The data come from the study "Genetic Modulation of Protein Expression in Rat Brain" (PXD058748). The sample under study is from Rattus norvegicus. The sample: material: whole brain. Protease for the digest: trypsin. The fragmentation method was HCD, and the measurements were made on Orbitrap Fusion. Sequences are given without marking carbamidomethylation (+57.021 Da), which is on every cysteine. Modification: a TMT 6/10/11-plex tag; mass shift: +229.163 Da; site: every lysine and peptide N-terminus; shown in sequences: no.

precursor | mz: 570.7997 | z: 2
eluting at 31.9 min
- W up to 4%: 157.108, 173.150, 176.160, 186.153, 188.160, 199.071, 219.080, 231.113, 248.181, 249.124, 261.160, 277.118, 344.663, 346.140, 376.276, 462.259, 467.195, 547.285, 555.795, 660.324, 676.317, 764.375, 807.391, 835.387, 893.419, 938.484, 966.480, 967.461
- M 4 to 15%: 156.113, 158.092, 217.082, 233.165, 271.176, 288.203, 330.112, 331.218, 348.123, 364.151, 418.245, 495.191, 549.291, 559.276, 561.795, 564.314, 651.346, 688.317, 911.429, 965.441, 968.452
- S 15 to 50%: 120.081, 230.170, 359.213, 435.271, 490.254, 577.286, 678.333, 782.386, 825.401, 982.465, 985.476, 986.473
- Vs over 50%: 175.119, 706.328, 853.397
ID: EMSEFIR
Estimated probability: 99%
Other possibilities: none in contention
Theoretical neutral mass: 1139.5848 Da; Mass error: +0.1 ppm; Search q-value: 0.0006; Neutral mass: 1139.585 Da; Residues the ladder does not order: none
Peaks accounted for: 120.081 is immonium F, 157.108 is y1-H2O, 158.092 is y1-NH3, 175.119 is y1, 199.071 is internal-SE-H2O, 217.082 is internal-SE, 219.080 is internal-MS, 230.170 is cleaved tag, 233.165 is internal-FI-CO, 249.124 is internal-EF-CO, 261.160 is internal-FI, 271.176 is y2-NH3, 277.118 is internal-EF, 288.203 is y2, 330.112 is internal-MSE-H2O, 331.218 is a1, 346.140 is internal-SEF-H2O, 348.123 is internal-MSE, 359.213 is b1, 364.151 is internal-SEF, 418.245 is y3-NH3, 435.271 is y3, 462.259 is a2, 490.254 is b2, 495.191 is internal-MSEF, 547.285 is y4-NH3, 549.291 is a3, 559.276 is b3-H2O, 561.795 is precursor-H2O^2, 564.314 is y4, 577.286 is b3, 651.346 is y5, 678.333 is a4, 688.317 is b4-H2O, 706.328 is b4, 764.375 is y6-H2O, 782.386 is y6, 825.401 is a5, 835.387 is b5-H2O, 853.397 is b5, 938.484 is a6, 966.480 is b6